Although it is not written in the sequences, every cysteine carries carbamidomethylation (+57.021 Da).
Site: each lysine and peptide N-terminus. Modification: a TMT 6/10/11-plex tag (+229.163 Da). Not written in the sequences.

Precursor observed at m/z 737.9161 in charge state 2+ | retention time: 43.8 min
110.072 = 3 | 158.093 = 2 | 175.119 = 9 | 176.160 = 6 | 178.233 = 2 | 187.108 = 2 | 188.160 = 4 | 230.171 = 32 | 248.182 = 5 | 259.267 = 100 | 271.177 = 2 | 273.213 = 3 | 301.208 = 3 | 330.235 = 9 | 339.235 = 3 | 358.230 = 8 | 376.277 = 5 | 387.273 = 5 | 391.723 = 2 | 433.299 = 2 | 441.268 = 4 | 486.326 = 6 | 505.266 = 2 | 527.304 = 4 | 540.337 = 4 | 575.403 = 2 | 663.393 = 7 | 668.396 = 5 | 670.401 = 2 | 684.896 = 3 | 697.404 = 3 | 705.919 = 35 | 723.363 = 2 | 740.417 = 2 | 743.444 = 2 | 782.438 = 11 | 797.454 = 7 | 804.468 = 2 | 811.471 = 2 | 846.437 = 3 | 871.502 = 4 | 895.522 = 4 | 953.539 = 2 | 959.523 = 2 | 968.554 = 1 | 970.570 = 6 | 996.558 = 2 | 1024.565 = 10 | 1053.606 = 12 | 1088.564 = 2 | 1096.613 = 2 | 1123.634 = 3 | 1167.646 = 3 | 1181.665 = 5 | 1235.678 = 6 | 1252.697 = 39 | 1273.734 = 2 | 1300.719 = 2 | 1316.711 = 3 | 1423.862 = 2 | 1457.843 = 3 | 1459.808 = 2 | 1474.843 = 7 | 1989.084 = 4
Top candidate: QM[Oxidation]VQNIEVIR (probable, 90%)
Elemental formula: C60[13C]4H112N17[15N]O19S
Monoisotopic mass: 1473.8176 Da
Matched intensity: 41%
Taxon: Bacillus subtilis
Peak identities:
mz,ion
158.093,y1-NH3
175.119,y1
230.171,intact tag
271.177,y2-NH3
330.235,a1
358.230,b1
387.273,y3
441.268,b2-CH4SO
505.266,b2
540.337,b3-CH4SO
668.396,b4-CH4SO
705.919,parent-CH4SO(2+)
743.444,y6
782.438,b5-CH4SO
846.437,b5
871.502,y7
895.522,b6-CH4SO
953.539,y8-NH3
959.523,b6
970.570,y8
1024.565,b7-CH4SO
1053.606,y9-CH4SO
1088.564,b7
1123.634,b8-CH4SO
1300.719,b9

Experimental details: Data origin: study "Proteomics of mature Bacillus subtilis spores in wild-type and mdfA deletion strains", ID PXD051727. The sample originates from Bacillus subtilis PY79. Conditions of this sample: strain: PY79; material: mature spores; extract: high pH reversed-phase peptide fraction; fraction: 3. Protein cleavage by trypsin. Instrument | Orbitrap Fusion.